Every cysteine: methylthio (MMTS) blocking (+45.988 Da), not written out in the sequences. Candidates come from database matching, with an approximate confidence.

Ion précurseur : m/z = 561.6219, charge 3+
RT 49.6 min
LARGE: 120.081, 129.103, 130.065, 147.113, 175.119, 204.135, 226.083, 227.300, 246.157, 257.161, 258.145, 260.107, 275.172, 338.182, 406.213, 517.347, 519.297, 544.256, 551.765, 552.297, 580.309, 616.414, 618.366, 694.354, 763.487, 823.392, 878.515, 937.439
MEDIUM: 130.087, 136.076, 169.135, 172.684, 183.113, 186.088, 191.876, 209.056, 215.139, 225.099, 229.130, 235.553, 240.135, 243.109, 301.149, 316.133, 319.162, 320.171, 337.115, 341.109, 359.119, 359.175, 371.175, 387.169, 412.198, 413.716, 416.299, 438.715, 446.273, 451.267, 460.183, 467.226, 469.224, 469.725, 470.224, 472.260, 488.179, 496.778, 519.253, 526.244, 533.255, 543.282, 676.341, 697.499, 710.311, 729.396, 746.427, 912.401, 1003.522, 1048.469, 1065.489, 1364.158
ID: LSHLENENQVLMQK - 99%
Modified residues: none
Formula: C71H119N21O24S
Mass error: -1.1 ppm
Share of listed intensity explained: 43%
Cleavages seen: 11 of 13
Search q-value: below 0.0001
Order not shown by the fragments: L1-H3
Labelled peaks:
519.297	y4
406.213	y3
618.366	y5
258.145	y2-NH3
338.182	b3
129.103	y1-H2O
257.161	y2-H2O
275.172	y2
823.392	b7
147.113	y1
580.309	b5
694.354	b6
937.439	b8
451.267	b4
130.087	y1-NH3
729.396	y6-NH3
467.226	internal-SHLE
533.255	b9^2
1048.469	b9-NH3
320.171	b3-H2O
1065.489	b9
412.198	b7^2
746.427	y6
469.725	b8^2 13C
183.113	b2-H2O
469.224	b8^2
676.341	b6-H2O
472.260	internal-QVLM

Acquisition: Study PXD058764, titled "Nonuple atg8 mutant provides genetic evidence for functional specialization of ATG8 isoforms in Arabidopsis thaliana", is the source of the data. Sample source (organism): Arabidopsis thaliana. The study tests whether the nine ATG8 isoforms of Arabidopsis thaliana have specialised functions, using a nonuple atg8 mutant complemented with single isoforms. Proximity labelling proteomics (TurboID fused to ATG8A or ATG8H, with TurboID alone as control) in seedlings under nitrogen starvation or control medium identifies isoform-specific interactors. Sample details: strain: Col-0; material: seedlings, 7-day-old; extract: streptavidin pull-down of biotinylated proteins, on-bead trypsin digest. The protease used was trypsin. MS instrument: Orbitrap Exploris 480 | fragmentation: HCD.